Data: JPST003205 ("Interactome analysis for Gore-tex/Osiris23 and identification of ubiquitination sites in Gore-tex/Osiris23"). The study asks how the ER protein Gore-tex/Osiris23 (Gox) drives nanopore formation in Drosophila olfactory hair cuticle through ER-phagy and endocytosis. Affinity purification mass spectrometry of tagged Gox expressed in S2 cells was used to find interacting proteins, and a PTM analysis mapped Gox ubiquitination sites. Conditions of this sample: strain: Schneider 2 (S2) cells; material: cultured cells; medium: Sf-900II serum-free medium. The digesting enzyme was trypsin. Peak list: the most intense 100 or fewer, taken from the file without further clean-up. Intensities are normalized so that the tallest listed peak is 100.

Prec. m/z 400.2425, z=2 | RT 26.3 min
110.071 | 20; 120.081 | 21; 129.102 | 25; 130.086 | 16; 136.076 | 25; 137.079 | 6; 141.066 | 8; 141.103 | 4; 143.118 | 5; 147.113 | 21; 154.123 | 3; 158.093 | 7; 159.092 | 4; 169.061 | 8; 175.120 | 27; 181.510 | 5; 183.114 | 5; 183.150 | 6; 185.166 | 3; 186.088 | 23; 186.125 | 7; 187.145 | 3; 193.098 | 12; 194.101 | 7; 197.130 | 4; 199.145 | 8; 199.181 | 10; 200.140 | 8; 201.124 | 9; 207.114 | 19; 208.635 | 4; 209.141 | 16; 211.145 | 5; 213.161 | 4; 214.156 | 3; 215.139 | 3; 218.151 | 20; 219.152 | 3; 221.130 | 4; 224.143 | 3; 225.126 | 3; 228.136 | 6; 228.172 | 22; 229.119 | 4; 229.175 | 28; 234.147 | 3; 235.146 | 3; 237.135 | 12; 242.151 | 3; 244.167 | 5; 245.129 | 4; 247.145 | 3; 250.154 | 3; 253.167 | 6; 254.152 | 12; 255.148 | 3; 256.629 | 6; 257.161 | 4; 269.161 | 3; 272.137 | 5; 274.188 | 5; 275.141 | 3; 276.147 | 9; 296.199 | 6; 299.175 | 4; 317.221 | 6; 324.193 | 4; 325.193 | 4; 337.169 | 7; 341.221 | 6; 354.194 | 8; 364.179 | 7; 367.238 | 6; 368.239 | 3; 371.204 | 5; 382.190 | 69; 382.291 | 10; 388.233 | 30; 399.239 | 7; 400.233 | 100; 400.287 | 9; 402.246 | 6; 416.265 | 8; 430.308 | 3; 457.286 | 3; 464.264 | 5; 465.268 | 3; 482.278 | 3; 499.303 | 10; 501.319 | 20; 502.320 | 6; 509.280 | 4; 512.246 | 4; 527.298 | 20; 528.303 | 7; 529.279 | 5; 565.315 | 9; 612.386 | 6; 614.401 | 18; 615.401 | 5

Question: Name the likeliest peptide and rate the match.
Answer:
  ANLINVR | very high, 98%

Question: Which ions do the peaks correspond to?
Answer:
158.093 → a(2)
169.061 → b(2)-NH3
175.120 → y(1)
186.088 → b(2)
257.161 → y(2)-NH3
274.188 → y(2)
299.175 → b(3)
371.204 → y(3)-NH3
388.233 → y(3)
501.319 → y(4)
502.320 → y(4) iso1
614.401 → y(5)
615.401 → y(5) iso1

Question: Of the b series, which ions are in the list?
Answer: b2 and b3.

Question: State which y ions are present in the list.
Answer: y1, y2, y3, y4 and y5.

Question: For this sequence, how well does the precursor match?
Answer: The calculated m/z is 400.2429, so the error is -0.9 ppm.

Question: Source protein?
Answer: Nuclear pore complex protein Nup205 (Nup205, Q8IQV9), residues 1310 to 1316.